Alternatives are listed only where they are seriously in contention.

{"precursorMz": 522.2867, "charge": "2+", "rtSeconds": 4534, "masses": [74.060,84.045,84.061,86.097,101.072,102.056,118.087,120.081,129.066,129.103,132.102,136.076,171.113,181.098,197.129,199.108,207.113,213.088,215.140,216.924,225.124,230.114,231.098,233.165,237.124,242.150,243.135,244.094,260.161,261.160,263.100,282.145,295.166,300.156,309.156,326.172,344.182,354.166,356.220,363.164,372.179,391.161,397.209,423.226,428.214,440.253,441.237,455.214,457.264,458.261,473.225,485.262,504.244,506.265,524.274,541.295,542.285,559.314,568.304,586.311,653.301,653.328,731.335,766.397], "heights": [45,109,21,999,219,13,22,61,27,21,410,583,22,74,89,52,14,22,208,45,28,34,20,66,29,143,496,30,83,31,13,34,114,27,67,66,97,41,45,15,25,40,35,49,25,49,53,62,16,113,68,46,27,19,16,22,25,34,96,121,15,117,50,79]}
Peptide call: IEIETPTQI, probability 99%
Error: +4.0 ppm; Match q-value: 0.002; Taxon: Homo sapiens; Neutral mass: 1042.559 Da
Labelled peaks:
  132.102 y1+
  260.161 y2+
  458.261 y4+
  559.314 y5+
  243.135 b2+
  356.220 b3+
  485.262 b4+
  586.311 b5+
  242.150 y2-H2O+
  344.182 y3-NH3+
  440.253 y4-H2O+
  441.237 y4-NH3+
  541.295 y5-H2O+
  542.285 y5-NH3+
  225.124 b2-H2O+
  568.304 b5-H2O+
  766.397 b7-H2O+
  215.140 a2+
  457.264 a4+
  171.113 internal-TP-CO
  181.098 internal-TP-H2O
  199.108 internal-TP
  213.088 internal-ET-H2O
  230.114 internal-TQ
  231.098 internal-ET
  282.145 internal-TPT-H2O
  300.156 internal-TPT
  354.166 internal-EIE-H2O
  372.179 internal-EIE
  428.214 internal-TPTQ
  473.225 internal-EIET
  74.060 T immonium
  84.045 E-H2O immonium
  86.097 L/I immonium
  101.072 Q immonium
  102.056 E immonium

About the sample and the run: Taxon: Homo sapiens. Sample details: extract: MHC class I immunoprecipitated peptides. Measurement was carried out with no protease digestion. Data were collected on orbitrap.